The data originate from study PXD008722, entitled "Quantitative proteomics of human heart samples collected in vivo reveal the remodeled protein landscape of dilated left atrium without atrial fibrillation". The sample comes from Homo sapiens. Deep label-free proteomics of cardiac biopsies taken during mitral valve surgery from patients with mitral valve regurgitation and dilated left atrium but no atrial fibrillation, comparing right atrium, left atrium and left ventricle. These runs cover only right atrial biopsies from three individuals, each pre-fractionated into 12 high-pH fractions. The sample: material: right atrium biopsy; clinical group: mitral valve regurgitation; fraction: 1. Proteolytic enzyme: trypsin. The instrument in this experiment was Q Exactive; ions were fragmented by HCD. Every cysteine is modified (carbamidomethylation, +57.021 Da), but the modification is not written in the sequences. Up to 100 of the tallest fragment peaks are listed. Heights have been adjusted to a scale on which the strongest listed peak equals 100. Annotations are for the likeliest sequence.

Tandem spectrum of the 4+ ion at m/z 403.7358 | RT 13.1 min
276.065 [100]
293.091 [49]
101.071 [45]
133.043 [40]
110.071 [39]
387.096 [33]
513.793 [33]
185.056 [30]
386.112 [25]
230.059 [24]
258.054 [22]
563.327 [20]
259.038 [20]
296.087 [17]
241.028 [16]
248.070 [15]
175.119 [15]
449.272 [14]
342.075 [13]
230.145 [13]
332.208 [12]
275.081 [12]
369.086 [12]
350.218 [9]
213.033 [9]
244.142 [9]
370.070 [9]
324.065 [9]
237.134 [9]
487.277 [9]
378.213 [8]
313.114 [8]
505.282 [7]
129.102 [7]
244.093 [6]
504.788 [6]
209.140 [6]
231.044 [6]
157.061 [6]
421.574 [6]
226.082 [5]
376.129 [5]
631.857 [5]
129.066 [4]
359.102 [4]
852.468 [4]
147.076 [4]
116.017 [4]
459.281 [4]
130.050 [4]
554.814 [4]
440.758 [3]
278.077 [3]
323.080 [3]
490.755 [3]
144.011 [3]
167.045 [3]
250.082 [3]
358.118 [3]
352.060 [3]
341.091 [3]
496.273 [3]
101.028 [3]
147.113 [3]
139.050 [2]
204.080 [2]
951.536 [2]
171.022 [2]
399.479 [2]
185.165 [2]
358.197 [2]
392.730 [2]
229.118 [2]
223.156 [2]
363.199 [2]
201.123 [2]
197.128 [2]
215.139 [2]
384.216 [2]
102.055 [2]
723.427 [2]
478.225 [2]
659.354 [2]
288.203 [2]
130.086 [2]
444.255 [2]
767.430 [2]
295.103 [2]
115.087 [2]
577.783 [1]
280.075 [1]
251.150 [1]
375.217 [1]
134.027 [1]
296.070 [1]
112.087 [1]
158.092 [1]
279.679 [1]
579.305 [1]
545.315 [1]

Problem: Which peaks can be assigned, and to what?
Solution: 175.119 (y(1)), 392.730 (y(6) 2+), 449.272 (y(7) 2+), 513.793 (y(8) 2+), 563.327 (y(9) 2+), 631.857 (y(10) 2+), 421.574 (y(10) 3+), 237.134 (b(2)), 350.218 (b(3)), 487.277 (b(4)), 244.142 (b(4) 2+), 358.197 (b(6) 2+), 158.092 (y(1)-NH3), 767.430 (y(6)-NH3), 384.216 (y(6)-NH3 2+), 440.758 (y(7)-NH3 2+), 505.282 (y(8)-NH3 2+), 554.814 (y(9)-NH3 2+), 332.208 (b(3)-H2O), 209.140 (a(2)), 459.281 (a(4)), 399.479 (precursor-NH3 4+), 110.071 (imm(H)), 112.087 (imm(R-NH3))

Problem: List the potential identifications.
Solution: HVLHVQ(+0.98)LNRPNKR (0.99)

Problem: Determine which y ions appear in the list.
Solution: y1, y6, y7, y8, y9 and y10.

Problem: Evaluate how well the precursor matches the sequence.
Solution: The mass error is +1.5 ppm, as the calculated m/z is 403.7352.

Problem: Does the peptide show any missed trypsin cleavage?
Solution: Uncut after K12; total 1.